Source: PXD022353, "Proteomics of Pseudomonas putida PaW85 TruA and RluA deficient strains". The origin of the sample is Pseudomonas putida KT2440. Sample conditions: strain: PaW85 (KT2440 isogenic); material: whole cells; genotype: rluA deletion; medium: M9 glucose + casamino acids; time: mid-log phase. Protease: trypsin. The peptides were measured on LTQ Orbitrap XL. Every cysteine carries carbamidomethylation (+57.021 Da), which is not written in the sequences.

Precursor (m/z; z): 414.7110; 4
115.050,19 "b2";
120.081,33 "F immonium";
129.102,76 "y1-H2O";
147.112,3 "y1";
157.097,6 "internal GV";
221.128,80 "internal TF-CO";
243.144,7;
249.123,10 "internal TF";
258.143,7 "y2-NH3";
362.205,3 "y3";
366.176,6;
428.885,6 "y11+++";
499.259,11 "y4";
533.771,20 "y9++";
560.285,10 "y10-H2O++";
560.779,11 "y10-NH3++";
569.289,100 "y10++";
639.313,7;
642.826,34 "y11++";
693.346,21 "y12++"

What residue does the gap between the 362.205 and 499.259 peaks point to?
The match is histidine (H): gap 137.054, residue mass 137.059.

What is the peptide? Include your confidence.
GGGVTFAARPQDHSQK, confident

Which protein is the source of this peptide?
Large ribosomal subunit protein uL4 (rplD, Q88QN4), residues 79 to 94.

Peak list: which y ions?
y1, y3, y4, y9, y10, y11 and y12.